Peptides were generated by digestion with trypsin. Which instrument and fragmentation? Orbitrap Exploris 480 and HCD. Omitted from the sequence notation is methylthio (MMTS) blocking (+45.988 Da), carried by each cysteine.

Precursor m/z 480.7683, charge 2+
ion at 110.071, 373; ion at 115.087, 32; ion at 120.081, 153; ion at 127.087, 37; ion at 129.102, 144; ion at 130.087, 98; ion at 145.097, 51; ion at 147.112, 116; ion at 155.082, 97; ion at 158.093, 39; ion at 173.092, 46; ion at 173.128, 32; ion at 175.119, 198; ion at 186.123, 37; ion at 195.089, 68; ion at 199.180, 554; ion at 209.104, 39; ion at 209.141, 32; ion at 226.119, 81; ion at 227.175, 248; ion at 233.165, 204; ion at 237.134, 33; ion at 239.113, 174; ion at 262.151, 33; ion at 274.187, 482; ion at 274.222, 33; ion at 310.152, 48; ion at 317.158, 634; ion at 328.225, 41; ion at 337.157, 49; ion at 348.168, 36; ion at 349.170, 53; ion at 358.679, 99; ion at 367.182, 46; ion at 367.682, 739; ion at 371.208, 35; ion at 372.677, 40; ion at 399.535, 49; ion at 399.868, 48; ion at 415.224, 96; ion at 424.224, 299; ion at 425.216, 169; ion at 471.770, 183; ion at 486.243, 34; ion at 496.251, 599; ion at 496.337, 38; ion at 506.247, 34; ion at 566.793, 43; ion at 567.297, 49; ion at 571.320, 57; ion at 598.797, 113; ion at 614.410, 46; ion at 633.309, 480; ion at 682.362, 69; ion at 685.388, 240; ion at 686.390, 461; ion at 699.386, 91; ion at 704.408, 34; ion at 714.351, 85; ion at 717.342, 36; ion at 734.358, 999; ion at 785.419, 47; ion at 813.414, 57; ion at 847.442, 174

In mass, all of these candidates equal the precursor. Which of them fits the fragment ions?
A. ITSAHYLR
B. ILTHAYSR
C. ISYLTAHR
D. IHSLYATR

Candidate B. b and y ions with a match: 3 for A, 13 for B, 3 for C and 3 for D.

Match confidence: almost certain
Ion assignments: {"110.071": "immonium H", "158.093": "y1-NH3", "175.119": "y1", "199.180": "a2", "209.104": "internal HA", "227.175": "b2", "239.113": "internal TH", "262.151": "y2", "310.152": "internal THA", "317.158": "y5(2+)", "328.225": "b3", "358.679": "y6-H2O(2+)", "367.682": "y6(2+)", "415.224": "y7-H2O(2+)", "424.224": "y7(2+)", "425.216": "y3", "496.251": "y4", "633.309": "y5", "699.386": "b6", "734.358": "y6", "847.442": "y7"}